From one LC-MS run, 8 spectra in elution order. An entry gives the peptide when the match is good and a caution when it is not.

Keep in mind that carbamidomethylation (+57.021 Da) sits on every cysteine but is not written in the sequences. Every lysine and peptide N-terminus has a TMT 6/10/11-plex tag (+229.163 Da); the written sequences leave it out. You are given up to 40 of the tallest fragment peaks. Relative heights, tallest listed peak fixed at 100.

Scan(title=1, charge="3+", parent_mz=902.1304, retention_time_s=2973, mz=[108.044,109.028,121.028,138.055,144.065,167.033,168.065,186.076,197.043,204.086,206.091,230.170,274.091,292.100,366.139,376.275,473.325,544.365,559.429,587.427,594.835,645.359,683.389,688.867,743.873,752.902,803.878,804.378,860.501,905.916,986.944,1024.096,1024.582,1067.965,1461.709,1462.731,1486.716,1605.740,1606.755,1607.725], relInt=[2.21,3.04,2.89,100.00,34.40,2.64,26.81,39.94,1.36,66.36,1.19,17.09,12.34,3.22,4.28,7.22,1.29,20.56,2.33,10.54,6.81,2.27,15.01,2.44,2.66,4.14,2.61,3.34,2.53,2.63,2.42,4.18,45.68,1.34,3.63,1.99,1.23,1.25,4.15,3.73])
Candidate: KPSGSSADTSQPAK with O-linked sugar of composition HexNAc1Hex1NeuAc1 (+656.228 Da) (unlocalised) - 90%
Peak identities: 138.055 HexNAc fragment oxonium | 204.086 HexNAc oxonium | 1024.582 Y0++ | 186.076 HexNAc-H2O oxonium | 144.065 HexNAc fragment oxonium | 168.065 HexNAc-2H2O oxonium | 544.365 y3 | 230.170 intact tag | 683.389 Y0+++ | 274.091 NeuAc-H2O oxonium | 587.427 b1 | 376.275 y1 | 594.835 b8++ | 366.139 HexHexNAc oxonium | 752.902 b11++ | 292.100 NeuAc oxonium | 860.501 y6 | 688.867 b10++ | 559.429 a1 | 645.359 b9++

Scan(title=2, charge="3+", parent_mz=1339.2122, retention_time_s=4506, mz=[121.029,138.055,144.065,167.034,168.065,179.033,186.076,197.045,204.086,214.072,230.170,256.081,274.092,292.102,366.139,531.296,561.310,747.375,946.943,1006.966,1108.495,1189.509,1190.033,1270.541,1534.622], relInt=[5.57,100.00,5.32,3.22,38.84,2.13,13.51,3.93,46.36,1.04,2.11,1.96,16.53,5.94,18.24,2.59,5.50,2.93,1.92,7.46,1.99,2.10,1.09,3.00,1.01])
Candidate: VSDEN(+2204.77)SSDADWVTR selected as M+1 - 90%
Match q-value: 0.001; Species: Felis catus
Peak identities: 138.055 HexNAc fragment oxonium | 204.086 HexNAc oxonium | 168.065 HexNAc-2H2O oxonium | 366.139 HexHexNAc oxonium | 274.092 NeuAc-H2O oxonium | 186.076 HexNAc-H2O oxonium | 1006.966 Y1++ | 292.102 NeuAc oxonium | 561.310 y4 | 144.065 HexNAc fragment oxonium | 1270.541 Y4++ | 747.375 y6 | 531.296 b3 | 230.170 intact tag | 1189.509 Y3++ | 1108.495 Y2++

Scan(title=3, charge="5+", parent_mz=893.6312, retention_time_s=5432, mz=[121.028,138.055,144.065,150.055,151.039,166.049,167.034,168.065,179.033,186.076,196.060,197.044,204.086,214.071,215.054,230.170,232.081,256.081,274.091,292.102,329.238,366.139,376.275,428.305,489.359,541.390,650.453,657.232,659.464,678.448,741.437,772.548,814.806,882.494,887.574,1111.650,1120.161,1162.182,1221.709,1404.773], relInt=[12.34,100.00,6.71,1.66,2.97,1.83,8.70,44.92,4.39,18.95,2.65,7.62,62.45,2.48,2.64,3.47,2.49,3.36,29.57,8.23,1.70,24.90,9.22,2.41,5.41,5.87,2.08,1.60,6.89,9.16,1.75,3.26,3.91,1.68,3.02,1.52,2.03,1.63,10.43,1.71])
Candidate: VVLHPNYSNVDIGLIK plus an N-glycan near 2223 Da; its composition is open, taking the precursor as the M+2 isotope peak - 90%
Peak identities: 138.055 HexNAc fragment oxonium | 204.086 HexNAc oxonium | 168.065 HexNAc-2H2O oxonium | 366.139 HexHexNAc oxonium | 186.076 HexNAc-H2O oxonium | 1221.709 Y1++ | 376.275 y1 | 678.448 b4 | 659.464 y4 | 144.065 HexNAc fragment oxonium | 541.390 b3 | 489.359 y2 | 814.806 Y1+++ | 230.170 intact tag | 772.548 y5 | 887.574 y6 | 428.305 b2 | 650.453 a4 | 1120.161 Y0++ | 329.238 b1 | 882.494 Y2+++

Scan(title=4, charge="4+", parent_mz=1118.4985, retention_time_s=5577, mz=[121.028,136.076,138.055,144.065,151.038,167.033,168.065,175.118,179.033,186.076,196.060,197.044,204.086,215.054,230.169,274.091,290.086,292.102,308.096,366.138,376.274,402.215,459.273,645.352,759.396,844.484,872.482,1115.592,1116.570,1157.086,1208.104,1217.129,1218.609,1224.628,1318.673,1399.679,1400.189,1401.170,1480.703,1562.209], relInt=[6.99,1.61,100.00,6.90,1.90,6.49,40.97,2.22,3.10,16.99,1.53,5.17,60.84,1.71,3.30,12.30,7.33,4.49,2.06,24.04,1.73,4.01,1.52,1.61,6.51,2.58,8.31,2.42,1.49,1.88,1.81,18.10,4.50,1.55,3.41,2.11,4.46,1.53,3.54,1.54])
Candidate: none found

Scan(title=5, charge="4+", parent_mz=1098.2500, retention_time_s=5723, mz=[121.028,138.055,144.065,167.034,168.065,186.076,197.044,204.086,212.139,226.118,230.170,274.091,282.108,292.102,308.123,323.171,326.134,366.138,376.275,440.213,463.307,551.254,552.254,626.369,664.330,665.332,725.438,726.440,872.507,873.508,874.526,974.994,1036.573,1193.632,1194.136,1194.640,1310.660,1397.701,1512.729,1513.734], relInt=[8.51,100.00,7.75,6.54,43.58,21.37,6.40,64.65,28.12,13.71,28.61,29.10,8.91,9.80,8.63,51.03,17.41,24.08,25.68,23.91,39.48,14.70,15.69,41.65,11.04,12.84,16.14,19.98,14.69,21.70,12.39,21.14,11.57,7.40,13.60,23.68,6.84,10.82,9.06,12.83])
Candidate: none found

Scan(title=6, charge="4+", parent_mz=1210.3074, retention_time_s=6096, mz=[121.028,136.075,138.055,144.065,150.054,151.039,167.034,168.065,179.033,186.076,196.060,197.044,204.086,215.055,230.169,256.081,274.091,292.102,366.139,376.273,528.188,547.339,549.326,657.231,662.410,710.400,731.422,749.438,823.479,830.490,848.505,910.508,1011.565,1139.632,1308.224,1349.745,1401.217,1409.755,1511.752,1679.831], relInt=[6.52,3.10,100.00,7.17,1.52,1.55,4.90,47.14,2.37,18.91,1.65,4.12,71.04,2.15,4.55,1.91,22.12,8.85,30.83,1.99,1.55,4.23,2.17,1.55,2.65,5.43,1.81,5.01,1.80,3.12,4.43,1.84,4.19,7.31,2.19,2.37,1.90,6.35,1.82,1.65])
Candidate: FATLSVYQPLAGNNSIYGNK carrying about 2223 Da of N-glycan of unsettled composition - 90%
Peak identities: 138.055 HexNAc fragment oxonium | 204.086 HexNAc oxonium | 168.065 HexNAc-2H2O oxonium | 366.139 HexHexNAc oxonium | 186.076 HexNAc-H2O oxonium | 1139.632 b8 | 144.065 HexNAc fragment oxonium | 1409.755 Y1++ | 710.400 y4 | 749.438 b5 | 230.169 intact tag | 848.505 b6 | 547.339 y3 | 1011.565 b7 | 830.490 b6-H2O | 136.075 imm. Y | 662.410 b4 | 1349.745 b10 | 1308.224 Y0++ | 549.326 b3 | 376.273 y1 | 910.508 y6 | 731.422 b5-H2O | 823.479 y5 | 528.188 Hex2HexNAc oxonium

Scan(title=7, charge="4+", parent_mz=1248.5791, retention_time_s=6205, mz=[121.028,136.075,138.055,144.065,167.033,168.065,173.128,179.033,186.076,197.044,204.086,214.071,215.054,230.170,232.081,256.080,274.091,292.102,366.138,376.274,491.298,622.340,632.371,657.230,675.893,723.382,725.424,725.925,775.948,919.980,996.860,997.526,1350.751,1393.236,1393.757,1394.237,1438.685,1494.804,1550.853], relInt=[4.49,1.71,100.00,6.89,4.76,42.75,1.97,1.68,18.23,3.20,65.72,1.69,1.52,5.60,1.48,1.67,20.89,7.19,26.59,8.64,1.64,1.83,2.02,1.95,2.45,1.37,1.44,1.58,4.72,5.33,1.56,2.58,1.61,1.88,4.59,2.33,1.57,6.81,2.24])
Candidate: unassigned

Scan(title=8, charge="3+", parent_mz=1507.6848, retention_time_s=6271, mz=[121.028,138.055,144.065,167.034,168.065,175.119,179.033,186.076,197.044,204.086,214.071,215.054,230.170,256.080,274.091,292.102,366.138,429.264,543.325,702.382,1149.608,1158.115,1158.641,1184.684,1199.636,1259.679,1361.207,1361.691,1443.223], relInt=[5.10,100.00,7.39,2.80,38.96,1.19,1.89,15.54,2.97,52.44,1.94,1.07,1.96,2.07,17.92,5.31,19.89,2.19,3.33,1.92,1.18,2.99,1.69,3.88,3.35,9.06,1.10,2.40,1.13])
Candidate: AGALCLSN(+2204.77)DTGLGLSLPASLR selected as M+1 - 90%
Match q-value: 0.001; Species: Felis catus
Peak identities: 138.055 HexNAc fragment oxonium | 204.086 HexNAc oxonium | 168.065 HexNAc-2H2O oxonium | 366.138 HexHexNAc oxonium | 274.091 NeuAc-H2O oxonium | 186.076 HexNAc-H2O oxonium | 1259.679 Y1++ | 144.065 HexNAc fragment oxonium | 292.102 NeuAc oxonium | 543.325 y5 | 429.264 b3 | 230.170 intact tag | 702.382 b5 | 175.119 y1 | 1361.207 Y2++

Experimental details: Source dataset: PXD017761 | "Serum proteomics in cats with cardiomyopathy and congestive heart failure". Sample organism: Felis catus. The study looks for serum protein biomarkers of feline primary cardiomyopathy with congestive heart failure. Serum from cats with cardiomyopathy and congestive heart failure, cats with asymptomatic cardiomyopathy and healthy cats was compared by TMT-based quantitative proteomics. Each run is a TMT sixplex pool of five samples plus a pooled internal standard. Recorded for this sample: material: serum. Protease used: trypsin. The instrument was Q Exactive.